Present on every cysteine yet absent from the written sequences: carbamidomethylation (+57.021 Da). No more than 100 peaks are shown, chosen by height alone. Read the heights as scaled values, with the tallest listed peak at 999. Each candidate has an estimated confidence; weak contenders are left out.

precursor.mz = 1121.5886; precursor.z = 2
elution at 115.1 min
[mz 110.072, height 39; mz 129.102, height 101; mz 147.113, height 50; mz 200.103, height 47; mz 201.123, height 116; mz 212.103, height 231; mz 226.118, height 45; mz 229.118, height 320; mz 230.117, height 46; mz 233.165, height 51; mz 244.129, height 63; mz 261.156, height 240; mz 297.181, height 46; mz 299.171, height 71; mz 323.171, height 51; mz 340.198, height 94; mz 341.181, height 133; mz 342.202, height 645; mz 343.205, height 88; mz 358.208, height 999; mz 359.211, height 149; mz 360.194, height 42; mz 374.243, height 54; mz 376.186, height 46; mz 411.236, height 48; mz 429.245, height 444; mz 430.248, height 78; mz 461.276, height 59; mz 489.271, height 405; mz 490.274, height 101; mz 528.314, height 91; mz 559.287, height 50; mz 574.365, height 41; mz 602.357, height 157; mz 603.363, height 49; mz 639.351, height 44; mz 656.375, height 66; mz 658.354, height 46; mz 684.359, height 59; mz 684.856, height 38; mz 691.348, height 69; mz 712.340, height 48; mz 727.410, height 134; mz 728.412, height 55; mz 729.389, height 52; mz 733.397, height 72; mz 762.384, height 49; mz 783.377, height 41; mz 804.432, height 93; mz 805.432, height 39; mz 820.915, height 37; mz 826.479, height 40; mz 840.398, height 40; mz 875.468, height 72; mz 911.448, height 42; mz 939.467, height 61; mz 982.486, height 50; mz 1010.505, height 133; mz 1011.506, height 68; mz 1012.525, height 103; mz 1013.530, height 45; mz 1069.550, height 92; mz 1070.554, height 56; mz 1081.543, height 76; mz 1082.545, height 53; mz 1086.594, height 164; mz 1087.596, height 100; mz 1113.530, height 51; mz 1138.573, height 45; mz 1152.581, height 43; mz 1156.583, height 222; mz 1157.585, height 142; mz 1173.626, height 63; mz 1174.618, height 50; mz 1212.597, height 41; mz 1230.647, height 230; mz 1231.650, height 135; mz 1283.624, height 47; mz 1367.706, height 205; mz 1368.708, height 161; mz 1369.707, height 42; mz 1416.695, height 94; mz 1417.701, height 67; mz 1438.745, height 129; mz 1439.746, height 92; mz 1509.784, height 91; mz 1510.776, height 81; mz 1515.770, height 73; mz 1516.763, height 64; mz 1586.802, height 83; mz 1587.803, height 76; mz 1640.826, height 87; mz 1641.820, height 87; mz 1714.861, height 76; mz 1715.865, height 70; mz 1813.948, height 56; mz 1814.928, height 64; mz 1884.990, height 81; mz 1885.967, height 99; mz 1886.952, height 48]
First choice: DLLFIMAAHGSPYVAQVAPNK
Confidence: 0.99
PTMs: none
Elemental formula: C103H160N26O28S
Monoisotopic mass: 2241.1616 Da
Mass error: +0.5 ppm
Explained intensity: 84%
Protein match: Pyruvate flavodoxin oxidoreductase subunit beta (porB, A0AAI8ML96)
Protein positions: 177-197
Observed mass: 2241.163 Da
Stretches of unproven order: D1-L2, P12-Y13
Assignments: 110.072 Imm-H, 129.102 y1-H2O, 147.113 y1, 200.103 internal-AQ, 201.123 a2, 212.103 internal-PN, 229.118 b2, 244.129 y2-NH3, 261.156 y2, 299.171 internal-VAQ, 340.198 y3-H2O, 341.181 y3-NH3, 342.202 b3, 343.205 b3 13C, 358.208 y3, 359.211 y3 13C, 360.194 internal-PYV, 374.243 internal-LLF, 411.236 y4-H2O, 429.245 y4, 430.248 y4 13C, 461.276 a4, 489.271 b4, 490.274 b4 13C, 528.314 y5, 559.287 internal-PYVAQ, 602.357 b5, 603.363 b5 13C, 639.351 y6-NH3, 656.375 y6, 658.354 internal-PYVAQV, 684.359 y13 2+, 684.856 y13 2+ 13C, 727.410 y7, 728.412 y7 13C, 733.397 b6, 804.432 b7, 805.432 b7 13C, 820.915 y16 2+, 826.479 y8, 875.468 b8, 1012.525 b9, 1013.530 b9 13C, 1069.550 b10, 1070.554 b10 13C, 1086.594 y10, 1087.596 y10 13C, 1138.573 b11-H2O, 1156.583 b11, 1157.585 b11 13C, 1173.626 y11, 1230.647 y12, 1231.650 y12 13C, 1367.706 y13, 1368.708 y13 13C, 1369.707 y13 13C2, 1416.695 b13, 1417.701 b13 13C, 1438.745 y14, 1439.746 y14 13C, 1509.784 y15, 1510.776 y15 13C, 1515.770 b14, 1516.763 b14 13C, 1586.802 b15, 1587.803 b15 13C, 1640.826 y16, 1641.820 y16 13C, 1714.861 b16, 1715.865 b16 13C

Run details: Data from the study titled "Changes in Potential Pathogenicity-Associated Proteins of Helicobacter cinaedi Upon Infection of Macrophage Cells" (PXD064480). Species of origin: Helicobacter cinaedi CCUG 18818 = ATCC BAA-847. The sample: strain: ATCC BAA-847. enzyme=trypsin. Analysis was carried out on Q Exactive HF.